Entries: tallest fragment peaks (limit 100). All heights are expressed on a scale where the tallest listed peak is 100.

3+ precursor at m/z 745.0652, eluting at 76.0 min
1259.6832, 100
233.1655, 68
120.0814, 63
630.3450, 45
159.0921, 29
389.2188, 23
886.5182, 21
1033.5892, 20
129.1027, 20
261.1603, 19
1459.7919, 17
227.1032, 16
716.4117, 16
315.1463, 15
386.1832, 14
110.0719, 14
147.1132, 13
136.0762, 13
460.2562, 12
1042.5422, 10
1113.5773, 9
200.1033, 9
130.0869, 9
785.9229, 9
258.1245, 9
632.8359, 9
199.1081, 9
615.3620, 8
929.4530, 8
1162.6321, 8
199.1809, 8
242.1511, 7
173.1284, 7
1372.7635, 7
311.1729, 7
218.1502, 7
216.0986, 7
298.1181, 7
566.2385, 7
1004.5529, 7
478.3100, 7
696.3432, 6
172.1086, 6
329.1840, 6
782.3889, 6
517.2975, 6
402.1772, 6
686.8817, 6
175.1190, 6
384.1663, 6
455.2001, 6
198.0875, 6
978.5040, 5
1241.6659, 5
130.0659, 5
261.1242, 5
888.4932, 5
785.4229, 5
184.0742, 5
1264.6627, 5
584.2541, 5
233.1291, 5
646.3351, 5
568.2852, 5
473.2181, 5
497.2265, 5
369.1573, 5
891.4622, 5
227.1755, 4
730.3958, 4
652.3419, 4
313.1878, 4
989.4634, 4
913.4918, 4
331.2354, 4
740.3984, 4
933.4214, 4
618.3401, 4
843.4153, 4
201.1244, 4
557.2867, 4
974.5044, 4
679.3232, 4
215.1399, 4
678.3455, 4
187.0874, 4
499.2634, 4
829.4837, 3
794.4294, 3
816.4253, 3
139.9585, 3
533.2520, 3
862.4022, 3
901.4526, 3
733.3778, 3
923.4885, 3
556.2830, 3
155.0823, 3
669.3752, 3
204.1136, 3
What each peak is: 147.1132 [y(1) +K], 218.1502 [y(2) +A], 331.2354 [y(3) +L], 478.3100 [y(4) +F], 615.3620 [y(5) +H], 716.4117 [y(6) +T], 829.4837 [y(7) +I], 886.5182 [y(8) +G], 1033.5892 [y(9) +F], 517.2975 [y(9)++], 1162.6321 [y(10) +E], 1259.6832 [y(11) +P], 630.3450 [y(11)++], 1372.7635 [y(12) +L], 686.8817 [y(12)++], 1459.7919 [y(13) +S], 730.3958 [y(13)++], 794.4294 [y(14)++ +Q], 261.1603 [b(2) +FI], 389.2188 [b(3) +Q], 460.2562 [b(4) +A], 646.3351 [b(5) +W], 974.5044 [b(8) +QSL], 129.1027 [y(1)-H2O], 130.0869 [y(1)-NH3], 201.1244 [y(2)-NH3], 1241.6659 [y(11)-H2O], 785.4229 [y(14)-H2O++], 785.9229 [y(14)-NH3++], 978.5040 [y(17)-NH3++], 843.4153 [b(7)-H2O], 233.1655 [a(2)], 618.3401 [a(5)], 172.1086 [int QA-CO], 198.0875 [int QS-H2O], 199.1081 [int PE-CO], 200.1033 [int QA], 215.1399 [int IT], 216.0986 [int QS], 227.1032 [int PE], 242.1511 [int IQ], 258.1245 [int AW], 311.1729 [int QSL-H2O], 313.1878 [int IQA], 315.1463 [int WQ], 329.1840 [int QSL], 384.1663 [int WQS-H2O], 386.1832 [int QAW], 402.1772 [int WQS], 473.2181 [int AWQS], 499.2634 [int IQAW], 110.0719 [H immonium], 120.0814 [F immonium], 159.0921 [W immonium]
Peptide call: FIQAWQSLPEFGITHFLAK (0.99)
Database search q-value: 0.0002 | Protein's organism: Danio rerio | Residues whose order the peaks leave open: F1-I2

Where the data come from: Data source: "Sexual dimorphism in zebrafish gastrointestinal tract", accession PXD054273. The sample under study is from Danio rerio. Sample details: material: gastrointestinal tract. The proteins had been digested by trypsin. Acquired on Q Exactive HF with HCD.